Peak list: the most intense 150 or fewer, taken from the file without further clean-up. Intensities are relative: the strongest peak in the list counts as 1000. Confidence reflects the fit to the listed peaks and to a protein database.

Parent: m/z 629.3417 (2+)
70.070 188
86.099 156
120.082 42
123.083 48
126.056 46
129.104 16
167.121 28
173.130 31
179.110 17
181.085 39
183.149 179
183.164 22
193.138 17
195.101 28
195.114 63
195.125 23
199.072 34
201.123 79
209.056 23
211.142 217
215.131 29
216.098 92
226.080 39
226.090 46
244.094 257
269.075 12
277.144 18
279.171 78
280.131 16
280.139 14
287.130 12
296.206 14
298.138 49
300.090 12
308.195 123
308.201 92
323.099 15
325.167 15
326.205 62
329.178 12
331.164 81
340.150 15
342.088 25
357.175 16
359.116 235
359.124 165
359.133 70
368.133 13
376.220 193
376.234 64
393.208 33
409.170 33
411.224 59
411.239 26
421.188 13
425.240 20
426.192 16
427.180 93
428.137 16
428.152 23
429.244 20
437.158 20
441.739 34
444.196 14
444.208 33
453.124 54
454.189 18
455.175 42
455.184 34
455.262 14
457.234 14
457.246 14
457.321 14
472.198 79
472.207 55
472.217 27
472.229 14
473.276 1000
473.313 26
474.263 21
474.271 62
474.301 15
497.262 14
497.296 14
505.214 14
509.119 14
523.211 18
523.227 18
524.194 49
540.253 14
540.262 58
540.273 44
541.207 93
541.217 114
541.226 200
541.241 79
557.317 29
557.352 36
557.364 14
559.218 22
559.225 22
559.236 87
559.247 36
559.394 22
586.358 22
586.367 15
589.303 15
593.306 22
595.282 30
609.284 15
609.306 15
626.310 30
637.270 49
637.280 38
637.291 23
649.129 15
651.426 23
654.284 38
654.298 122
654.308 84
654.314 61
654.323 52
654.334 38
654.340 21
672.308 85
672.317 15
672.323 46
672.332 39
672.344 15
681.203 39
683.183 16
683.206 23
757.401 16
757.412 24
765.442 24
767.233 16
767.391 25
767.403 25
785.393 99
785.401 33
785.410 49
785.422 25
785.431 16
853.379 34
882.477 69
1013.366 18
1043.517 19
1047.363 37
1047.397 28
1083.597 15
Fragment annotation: y2 279.171; y3 376.220; y4 473.276; y5 586.358; b2 244.094; b3 359.116; b4 472.207; b5 559.236; b6 672.323; b7 785.401; y4-H2O 455.262; b2-H2O 226.080; b3-NH3 342.088; b4-H2O 454.189; b4-NH3 455.175; b5-H2O 541.226; b6-H2O 654.308; b7-H2O 767.391; a2 216.098; a4 444.208; a7 757.412; internal-IPP 308.195; immonium L/I 86.099; immonium F 120.082
Likeliest peptide: NEDISIIPPLF - 0.99
Mods: none; Chemical formula: C59H92N12O18; Precursor mass error: +2.9 ppm; Share of listed intensity explained: 38%; Backbone bonds with an ion: 8 of 10; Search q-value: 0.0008; Source protein: Translocon-associated protein subunit delta (SSR4, P51571); Protein's organism: Homo sapiens; Precursor neutral mass: 1256.669 Da; Order taken from the database: N1-E2, L10-F11

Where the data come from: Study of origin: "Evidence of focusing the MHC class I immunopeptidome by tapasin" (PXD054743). The sample derives from Homo sapiens. Sample details: strain: LCL 721.220; material: B-lymphoblast cell line; genotype: HLA-B*44:02 with tapasin; extract: MHC class I immunoaffinity purified peptides, acid eluted; fraction: 8. There was no protease digestion in this experiment. What were the spectra measured on? TripleTOF 5600.